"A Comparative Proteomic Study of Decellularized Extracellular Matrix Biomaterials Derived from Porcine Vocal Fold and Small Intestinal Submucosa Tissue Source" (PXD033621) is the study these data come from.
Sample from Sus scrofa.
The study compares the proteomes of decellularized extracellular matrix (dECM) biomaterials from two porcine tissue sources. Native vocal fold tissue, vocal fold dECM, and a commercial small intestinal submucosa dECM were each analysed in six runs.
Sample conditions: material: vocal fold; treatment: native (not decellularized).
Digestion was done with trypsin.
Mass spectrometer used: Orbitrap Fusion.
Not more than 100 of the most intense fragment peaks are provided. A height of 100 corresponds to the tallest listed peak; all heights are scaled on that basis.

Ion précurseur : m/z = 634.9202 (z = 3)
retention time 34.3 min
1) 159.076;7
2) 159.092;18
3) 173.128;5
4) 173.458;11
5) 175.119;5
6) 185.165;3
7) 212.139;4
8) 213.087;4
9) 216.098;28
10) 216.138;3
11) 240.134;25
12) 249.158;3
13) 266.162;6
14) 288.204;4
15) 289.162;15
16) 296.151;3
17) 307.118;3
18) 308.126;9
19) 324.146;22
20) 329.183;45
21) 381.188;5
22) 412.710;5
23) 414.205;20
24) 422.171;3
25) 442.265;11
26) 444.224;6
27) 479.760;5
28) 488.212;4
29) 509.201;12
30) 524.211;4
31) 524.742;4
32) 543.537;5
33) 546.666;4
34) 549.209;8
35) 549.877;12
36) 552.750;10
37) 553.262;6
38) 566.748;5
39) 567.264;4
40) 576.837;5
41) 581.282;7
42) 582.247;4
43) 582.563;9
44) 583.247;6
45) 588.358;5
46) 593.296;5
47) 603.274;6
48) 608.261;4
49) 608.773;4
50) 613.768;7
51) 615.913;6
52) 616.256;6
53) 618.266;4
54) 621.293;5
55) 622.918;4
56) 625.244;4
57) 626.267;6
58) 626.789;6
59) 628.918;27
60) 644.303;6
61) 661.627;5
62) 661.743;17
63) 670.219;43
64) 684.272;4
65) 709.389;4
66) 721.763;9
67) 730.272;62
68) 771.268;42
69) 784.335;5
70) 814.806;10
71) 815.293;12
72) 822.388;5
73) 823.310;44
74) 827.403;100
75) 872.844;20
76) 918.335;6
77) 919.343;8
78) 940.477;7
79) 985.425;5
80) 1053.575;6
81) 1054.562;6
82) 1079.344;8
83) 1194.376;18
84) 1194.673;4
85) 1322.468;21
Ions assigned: 308.126 is y2 +C[Carboxymethyl]K | 422.171 is y3 +N | 509.201 is y4 +S | 670.219 is y5 +C[Carboxymethyl] | 771.268 is y6 +T | 918.335 is y7 +F | 1079.344 is y8 +C[Carboxymethyl] | 1194.376 is y9 +D | 1322.468 is y10 +K | 661.743 is y10++ | 730.272 is y11++ +H | 823.310 is y12++ +W | 549.209 is y12+++ | 872.844 is y13++ +V | 615.913 is y14+++ +T | 159.076 is b2 +GT | 444.224 is b4 +VW | 581.282 is b5 +H | 709.389 is b6 +K | 412.710 is b7++ +D | 985.425 is b8 +C[Carboxymethyl] | 566.748 is b9++ +F | 721.763 is y11-NH3++ | 814.806 is y12-NH3++ | 240.134 is b3-H2O | 608.261 is b10-H2O++ | 628.918 is p-H2O+++ | 266.162 is internal HK | 296.151 is internal WH-CO | 324.146 is internal WH | 381.188 is internal HKD | 567.264 is internal WHKD | 159.092 is imm W
Putative peptide: GTVWHKDC[Carboxymethyl]FTC[Carboxymethyl]SNC[Carboxymethyl]K (99%)
Modified residues: carboxymethylation on C8, carboxymethylation on C11 and carboxymethylation on C14; Elemental formula: C79H115N21O28S3; Monoisotopic mass: 1901.7383 Da; Mass error: +0.3 ppm; Intensity explained: 51%; Bonds covered: 13 of 14; Order not fixed by the main ion series: C14-K15